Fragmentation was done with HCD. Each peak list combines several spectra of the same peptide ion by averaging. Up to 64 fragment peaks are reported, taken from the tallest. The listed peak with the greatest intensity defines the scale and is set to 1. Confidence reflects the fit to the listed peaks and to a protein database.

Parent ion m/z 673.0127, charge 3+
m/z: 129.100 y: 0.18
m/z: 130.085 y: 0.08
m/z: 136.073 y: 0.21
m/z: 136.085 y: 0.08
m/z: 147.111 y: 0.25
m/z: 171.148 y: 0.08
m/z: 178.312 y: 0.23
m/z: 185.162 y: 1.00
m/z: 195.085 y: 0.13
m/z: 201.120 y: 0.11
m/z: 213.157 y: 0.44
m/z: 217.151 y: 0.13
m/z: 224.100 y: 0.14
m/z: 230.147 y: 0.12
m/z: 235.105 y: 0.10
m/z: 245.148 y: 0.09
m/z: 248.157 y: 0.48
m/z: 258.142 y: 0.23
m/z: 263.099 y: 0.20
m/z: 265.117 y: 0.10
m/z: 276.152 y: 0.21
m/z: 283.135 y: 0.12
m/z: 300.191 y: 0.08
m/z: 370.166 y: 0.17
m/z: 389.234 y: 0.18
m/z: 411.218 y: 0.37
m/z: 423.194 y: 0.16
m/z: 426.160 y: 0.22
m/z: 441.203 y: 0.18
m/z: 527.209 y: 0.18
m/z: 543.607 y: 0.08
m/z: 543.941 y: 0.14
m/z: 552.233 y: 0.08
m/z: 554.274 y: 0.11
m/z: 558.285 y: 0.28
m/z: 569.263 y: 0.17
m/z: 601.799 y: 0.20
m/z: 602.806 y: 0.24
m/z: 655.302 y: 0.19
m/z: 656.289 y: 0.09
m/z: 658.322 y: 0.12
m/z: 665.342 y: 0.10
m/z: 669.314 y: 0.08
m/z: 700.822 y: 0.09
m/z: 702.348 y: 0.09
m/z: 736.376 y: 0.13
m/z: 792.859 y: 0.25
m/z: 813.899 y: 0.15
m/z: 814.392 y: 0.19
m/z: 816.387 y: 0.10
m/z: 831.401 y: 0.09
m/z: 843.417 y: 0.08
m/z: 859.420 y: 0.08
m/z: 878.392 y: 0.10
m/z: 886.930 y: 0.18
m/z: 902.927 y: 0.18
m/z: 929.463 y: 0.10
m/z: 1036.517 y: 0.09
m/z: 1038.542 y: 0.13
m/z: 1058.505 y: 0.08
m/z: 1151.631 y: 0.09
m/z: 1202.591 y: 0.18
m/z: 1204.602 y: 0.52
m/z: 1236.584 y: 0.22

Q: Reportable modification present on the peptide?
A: Yes. Modification entry: dioxidation on P5.

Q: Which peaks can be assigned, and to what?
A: 147.111 [y1], 276.152 [y2], 389.234 [y3], 665.342 [y5], 736.376 [y6], 1036.517 [y9], 554.274 [y10^2+], 1204.602 [y11], 602.806 [y11^2+], 702.348 [y13^2+], 859.420 [y16^2+], 902.927 [y17^2+], 213.157 [b2], 300.191 [b3], 129.100 [y1-H2O], 130.085 [y1-NH3], 258.142 [y2-H2O], 658.322 [y12-NH3^2+], 185.162 [a2]

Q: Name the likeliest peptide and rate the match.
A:
* VLSGP[Dioxidation]QAQPAGDKAEFIEK [0.99]